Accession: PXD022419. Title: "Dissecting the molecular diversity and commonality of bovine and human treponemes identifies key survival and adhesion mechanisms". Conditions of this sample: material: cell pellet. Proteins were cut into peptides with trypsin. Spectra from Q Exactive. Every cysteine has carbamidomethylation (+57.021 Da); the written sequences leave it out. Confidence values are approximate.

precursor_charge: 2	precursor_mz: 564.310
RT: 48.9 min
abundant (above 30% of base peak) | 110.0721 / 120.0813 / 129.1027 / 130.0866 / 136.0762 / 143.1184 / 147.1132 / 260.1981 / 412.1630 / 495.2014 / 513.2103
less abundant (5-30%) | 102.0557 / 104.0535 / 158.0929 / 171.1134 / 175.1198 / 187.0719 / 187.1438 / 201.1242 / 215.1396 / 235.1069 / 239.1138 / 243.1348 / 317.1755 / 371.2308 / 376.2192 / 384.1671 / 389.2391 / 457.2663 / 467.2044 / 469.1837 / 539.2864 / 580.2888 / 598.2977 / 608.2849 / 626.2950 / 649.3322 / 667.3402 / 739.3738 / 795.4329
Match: [Gln->pyro-Glu]-QYHTIIELK, 99%
PTMs: cyclisation to pyroglutamate on the N-terminus; Theoretical neutral mass: 1126.6023 Da; Matched intensity: 70%; Bonds covered: 6 of 8; Measured neutral mass: 1126.605 Da
Identified fragments: 110.0721 (immonium H); 129.1027 (y1-H2O); 147.1132 (y1); 513.2103 (b4); 130.0866 (y1-NH3); 136.0762 (immonium Y); 412.1630 (b3); 495.2014 (b4-H2O); 260.1981 (y2); 608.2849 (b5-H2O); 215.1396 (int. TI); 626.2950 (b5); 384.1671 (a3); 243.1348 (int. IE); 102.0557 (immonium E); 739.3738 (b6); 371.2308 (y3-H2O); 239.1138 (int. HT); 598.2977 (a5); 389.2391 (y3); 457.2663 (int. TIIE); 187.1438 (int. TI-CO)
Probable co-eluting peptide: AVADLEEGIKQYTGAK (3+, m/z 564.97): 171.1134 (b2); 376.2192 (y4); 539.2864 (y5); 667.3402 (y6); 795.4329 (y7)